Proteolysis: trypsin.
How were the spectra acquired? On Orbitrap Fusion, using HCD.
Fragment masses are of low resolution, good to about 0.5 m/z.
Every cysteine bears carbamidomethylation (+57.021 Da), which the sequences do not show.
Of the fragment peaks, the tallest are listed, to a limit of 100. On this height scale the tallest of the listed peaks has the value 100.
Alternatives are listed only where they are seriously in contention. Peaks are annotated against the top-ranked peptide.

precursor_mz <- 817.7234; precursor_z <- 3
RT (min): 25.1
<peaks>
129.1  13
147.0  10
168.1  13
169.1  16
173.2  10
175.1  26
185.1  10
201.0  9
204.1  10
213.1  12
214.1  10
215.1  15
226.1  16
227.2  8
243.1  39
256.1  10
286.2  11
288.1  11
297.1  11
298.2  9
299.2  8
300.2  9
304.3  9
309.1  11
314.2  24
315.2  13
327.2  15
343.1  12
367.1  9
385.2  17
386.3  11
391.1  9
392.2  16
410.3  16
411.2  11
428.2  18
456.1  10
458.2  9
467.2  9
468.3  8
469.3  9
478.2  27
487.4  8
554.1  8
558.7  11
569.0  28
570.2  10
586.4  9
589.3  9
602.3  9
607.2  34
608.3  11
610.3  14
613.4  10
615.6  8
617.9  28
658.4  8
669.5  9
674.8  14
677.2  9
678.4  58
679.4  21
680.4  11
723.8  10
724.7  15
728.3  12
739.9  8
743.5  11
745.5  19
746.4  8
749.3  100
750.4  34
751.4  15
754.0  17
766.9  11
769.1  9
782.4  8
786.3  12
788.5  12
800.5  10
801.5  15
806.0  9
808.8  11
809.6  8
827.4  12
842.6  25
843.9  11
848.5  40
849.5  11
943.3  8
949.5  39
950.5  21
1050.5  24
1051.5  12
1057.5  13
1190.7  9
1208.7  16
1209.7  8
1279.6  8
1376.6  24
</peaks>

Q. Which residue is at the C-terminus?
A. That is arginine (R).

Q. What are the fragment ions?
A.
mz,ion
175.1,y1 +R
391.1,y3 +SE
478.2,y4 +S
607.2,y5 +E
678.4,y6 +A
749.3,y7 +A
848.5,y8 +V
949.5,y9 +T
1050.5,y10 +T
1208.7,y12 +GT
1279.6,y13 +A
1376.6,y14 +P
243.1,b2 +LE
314.2,b3 +A
385.2,b4 +A
589.3,y5-H2O
610.3,b7-H2O
1057.5,b12-H2O
613.4,b14-H2O 2+
215.1,a2
286.2,a3 or y2-H2O
304.3,y2 or y5 2+
608.3,y5 isotope
679.4,y6 isotope
750.4,y7 isotope
849.5,y8 isotope
950.5,y9 isotope
1051.5,y10 isotope
1209.7,y12 isotope

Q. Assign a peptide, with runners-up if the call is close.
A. LEAAATADTSGSPAGTTTVAAESSER
Est. probability: 0.99

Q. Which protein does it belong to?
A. Adenosine 5'-monophosphoramidase HINT3 (HINT3, A0A8D0JUM2), residues 16 to 41.

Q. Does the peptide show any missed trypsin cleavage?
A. Missed cleavages: none.

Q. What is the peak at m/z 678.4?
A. m/z 678.4 is y6: the last 6 residues (AESSER), charge 1+.